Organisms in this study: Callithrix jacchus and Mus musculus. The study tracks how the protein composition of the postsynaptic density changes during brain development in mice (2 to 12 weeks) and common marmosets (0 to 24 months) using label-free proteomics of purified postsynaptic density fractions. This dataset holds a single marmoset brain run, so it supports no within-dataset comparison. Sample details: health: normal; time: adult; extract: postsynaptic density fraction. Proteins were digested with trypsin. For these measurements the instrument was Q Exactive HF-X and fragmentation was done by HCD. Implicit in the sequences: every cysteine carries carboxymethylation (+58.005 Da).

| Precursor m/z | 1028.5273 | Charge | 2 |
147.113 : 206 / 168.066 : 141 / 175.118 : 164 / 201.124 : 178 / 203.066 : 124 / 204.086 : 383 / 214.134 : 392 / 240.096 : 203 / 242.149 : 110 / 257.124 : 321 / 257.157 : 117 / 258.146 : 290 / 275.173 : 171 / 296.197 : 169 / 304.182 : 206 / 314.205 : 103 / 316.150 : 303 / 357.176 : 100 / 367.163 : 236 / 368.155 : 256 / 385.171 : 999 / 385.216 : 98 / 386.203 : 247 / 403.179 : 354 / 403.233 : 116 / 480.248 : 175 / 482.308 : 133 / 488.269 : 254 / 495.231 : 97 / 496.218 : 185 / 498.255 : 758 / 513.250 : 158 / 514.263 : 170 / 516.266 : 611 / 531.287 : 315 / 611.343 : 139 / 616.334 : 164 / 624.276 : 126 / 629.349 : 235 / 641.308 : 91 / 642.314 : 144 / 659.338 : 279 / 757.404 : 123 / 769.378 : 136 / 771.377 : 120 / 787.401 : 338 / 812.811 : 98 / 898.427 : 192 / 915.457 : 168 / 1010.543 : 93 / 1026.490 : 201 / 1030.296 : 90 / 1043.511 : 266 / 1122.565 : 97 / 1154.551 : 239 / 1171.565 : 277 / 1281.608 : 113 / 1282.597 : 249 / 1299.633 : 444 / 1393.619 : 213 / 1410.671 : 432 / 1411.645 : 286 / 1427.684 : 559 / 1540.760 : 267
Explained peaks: y1 (147.113) | y2 (275.173) | y3 (403.233) | y4 (531.287) | y5 (659.338) | y6 (787.401) | y7 (915.457) | y8 (1043.511) | y9 (1171.565) | y10 (1299.633) | y11 (1427.684) | y12 (1540.760) | b2 (203.066) | b3 (316.150) | b4 (403.179) | b5 (516.266) | b6 (629.349) | b7 (757.404) | y2-H2O (257.157) | y2-NH3 (258.146) | y3-H2O (385.216) | y3-NH3 (386.203) | y4-NH3 (514.263) | y5-NH3 (642.314) | y7-NH3 (898.427) | y8-NH3 (1026.490) | y9-NH3 (1154.551) | y10-NH3 (1282.597) | y11-NH3 (1410.671) | b4-H2O (385.171) | b5-H2O (498.255) | b6-H2O (611.343) | a5 (488.269) | LS internal (201.124) | IQ internal (242.149) | QQ internal (257.124) | LSL-H2O internal (296.197) | LSL internal (314.205)
Assignment: SDLSLIQQQQQQQQQQK
Probability: 99%
PTMs: none; Formula: C84H142N28O32; Share of listed intensity explained: 70%; Bonds covered: 15 of 16; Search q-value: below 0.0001; Protein: Family with sequence similarity 171 member B (FAM171B, A0A8I3ZZ76); Position in protein: 37-53; Measured neutral mass: 2055.040 Da